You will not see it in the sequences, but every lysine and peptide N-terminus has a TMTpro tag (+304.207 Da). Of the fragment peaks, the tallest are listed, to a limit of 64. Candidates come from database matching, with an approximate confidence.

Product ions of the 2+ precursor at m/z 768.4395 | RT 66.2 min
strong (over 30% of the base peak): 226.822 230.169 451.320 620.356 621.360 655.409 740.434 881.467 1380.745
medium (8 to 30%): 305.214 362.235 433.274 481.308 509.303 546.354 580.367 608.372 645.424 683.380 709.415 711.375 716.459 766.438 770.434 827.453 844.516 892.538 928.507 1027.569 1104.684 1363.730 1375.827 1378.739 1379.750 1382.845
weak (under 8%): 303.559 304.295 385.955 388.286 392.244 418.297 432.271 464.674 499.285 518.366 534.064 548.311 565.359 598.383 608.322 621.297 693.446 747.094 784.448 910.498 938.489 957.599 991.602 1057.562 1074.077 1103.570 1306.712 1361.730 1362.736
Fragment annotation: y1 451.320, y2 598.383, y3 655.409, y4 770.434, y5 827.453, y6 928.507, y7 1027.569, b1 362.235, b2 509.303, b3 608.372, b4 709.415, b5 766.438, b6 881.467, b7 938.489, y6-H2O 910.498, a2 481.308, whole tag 305.214
Match: GFVTGN(+0.98)GFK
Posterior probability: 0.99
Close rivals: none
PTMs: deamidation on N6; Formula: C59[13C]14H112N12[15N]4O19; Backbone bonds with an ion: 8 of 8; Order not shown by the fragments: none

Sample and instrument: Enzymatic digestion was performed using trypsin. Spectrometer: Orbitrap Fusion Lumos.